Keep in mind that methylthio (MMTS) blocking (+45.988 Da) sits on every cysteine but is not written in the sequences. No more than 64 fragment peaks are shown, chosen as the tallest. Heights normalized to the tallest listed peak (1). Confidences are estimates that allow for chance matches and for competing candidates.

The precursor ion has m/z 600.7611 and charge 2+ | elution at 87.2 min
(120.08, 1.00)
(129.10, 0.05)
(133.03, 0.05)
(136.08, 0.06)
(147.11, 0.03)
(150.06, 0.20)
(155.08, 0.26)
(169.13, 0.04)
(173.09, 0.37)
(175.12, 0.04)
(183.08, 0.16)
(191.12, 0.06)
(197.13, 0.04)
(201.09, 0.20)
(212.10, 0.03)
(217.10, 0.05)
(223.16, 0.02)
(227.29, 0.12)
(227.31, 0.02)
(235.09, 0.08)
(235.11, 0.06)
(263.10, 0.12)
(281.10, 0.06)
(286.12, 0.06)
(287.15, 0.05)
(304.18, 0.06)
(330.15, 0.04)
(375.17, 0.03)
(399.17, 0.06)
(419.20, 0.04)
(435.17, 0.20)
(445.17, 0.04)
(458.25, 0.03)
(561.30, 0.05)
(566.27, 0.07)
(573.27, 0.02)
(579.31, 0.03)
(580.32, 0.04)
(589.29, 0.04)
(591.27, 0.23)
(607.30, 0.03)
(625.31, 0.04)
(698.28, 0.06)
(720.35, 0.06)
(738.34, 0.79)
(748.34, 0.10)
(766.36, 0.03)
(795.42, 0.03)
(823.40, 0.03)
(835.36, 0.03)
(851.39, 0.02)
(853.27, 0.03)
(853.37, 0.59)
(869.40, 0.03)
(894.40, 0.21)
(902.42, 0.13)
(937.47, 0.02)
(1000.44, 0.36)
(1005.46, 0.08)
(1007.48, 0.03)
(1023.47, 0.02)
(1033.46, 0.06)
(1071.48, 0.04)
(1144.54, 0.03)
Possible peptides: {"EAFDFRPGMM": "confident"}
Formula: C53H77N13O15S2
Bonds covered: 8 of 9
Taxon: Arabidopsis thaliana
Termini: one end was not made by the enzyme
Labelled peaks: 120.08 Imm-F | 150.06 y1 | 155.08 internal PG | 173.09 a2 | 183.08 b2-H2O | 201.09 b2 | 235.11 internal FD-CO | 263.10 internal FD | 281.10 y2 | 286.12 internal PGM | 304.18 internal FR | 330.15 b3-H2O | 375.17 b6-NH3^2 | 419.20 internal DFR | 435.17 y4 | 445.17 b4-H2O | 458.25 internal FRPG | 566.27 internal FDFR | 591.27 y5 | 738.34 y6 | 748.34 b6-H2O | 766.36 b6 | 835.36 y7-H2O | 853.37 y7 | 902.42 b8-H2O | 1000.44 y8 | 1033.46 b9-H2O | 1071.48 y9

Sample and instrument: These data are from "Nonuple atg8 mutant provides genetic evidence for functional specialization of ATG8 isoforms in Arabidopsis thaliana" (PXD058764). Species of origin: Arabidopsis thaliana. Conditions of this sample: strain: Col-0; material: seedlings, 7-day-old; extract: streptavidin pull-down of biotinylated proteins, on-bead trypsin digest. Digestion of the proteins employed trypsin. Which instrument and fragmentation? Orbitrap Exploris 480 and HCD.